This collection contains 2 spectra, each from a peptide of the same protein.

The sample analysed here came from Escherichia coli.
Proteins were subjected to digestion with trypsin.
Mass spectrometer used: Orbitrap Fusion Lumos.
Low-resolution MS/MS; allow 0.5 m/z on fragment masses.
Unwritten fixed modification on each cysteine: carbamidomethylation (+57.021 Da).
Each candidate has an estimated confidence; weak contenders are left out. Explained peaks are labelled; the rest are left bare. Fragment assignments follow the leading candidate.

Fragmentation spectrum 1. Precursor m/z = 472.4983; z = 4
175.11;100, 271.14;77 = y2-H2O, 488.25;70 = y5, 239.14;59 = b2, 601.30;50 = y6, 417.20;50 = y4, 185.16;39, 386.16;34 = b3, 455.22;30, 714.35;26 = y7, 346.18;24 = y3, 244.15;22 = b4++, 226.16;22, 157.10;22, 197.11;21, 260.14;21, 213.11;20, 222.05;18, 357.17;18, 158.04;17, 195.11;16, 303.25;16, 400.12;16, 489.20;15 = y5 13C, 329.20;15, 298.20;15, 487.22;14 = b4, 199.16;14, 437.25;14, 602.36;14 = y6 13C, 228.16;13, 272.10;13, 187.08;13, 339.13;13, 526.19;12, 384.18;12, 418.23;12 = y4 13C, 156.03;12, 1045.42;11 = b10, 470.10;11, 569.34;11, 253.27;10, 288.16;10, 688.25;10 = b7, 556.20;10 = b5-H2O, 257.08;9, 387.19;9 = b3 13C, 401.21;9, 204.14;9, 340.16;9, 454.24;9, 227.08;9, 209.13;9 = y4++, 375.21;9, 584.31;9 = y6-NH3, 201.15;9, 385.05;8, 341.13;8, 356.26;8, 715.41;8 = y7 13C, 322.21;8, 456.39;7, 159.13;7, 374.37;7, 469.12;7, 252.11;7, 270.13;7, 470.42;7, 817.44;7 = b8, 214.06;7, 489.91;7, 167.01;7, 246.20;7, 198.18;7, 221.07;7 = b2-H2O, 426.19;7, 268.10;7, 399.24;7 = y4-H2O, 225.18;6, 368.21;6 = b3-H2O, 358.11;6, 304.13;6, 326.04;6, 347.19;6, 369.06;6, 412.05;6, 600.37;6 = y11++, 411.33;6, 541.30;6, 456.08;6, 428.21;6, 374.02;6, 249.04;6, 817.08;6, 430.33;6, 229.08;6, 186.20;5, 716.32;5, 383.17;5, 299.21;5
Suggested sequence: THFTSGGELDKLLAAGRN
Assignment confidence: very high

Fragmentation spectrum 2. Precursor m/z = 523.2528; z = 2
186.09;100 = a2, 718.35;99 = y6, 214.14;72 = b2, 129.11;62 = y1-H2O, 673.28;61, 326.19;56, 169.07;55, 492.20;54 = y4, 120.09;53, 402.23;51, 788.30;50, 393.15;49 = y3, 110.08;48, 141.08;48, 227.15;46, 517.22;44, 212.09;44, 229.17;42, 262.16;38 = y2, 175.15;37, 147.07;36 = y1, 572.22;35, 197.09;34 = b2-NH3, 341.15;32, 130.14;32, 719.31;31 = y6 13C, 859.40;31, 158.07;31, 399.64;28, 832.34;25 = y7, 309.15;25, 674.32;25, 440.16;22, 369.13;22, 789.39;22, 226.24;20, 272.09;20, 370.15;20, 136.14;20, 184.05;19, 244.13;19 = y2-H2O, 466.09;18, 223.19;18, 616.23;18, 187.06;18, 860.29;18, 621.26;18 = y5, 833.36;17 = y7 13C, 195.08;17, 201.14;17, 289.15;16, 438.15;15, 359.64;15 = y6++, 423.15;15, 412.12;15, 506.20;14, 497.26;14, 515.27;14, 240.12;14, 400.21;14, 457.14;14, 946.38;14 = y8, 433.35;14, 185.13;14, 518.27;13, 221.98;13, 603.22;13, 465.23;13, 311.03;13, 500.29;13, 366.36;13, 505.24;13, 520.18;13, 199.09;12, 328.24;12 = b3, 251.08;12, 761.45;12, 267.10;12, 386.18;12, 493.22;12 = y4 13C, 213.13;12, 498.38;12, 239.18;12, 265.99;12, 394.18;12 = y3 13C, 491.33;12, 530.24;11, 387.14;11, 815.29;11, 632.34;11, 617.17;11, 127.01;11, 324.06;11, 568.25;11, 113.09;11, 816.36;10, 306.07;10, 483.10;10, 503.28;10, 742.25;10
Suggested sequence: VNNPEVMDK
Assignment confidence: very high

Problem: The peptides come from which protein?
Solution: Thiosulfate-binding protein (cysP, P16700).

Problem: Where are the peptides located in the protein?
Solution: VNNPEVMDK (287-295), THFTSGGELDKLLAAGRN (321-338).

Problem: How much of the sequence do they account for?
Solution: 8% of the sequence (27 out of 338 residues).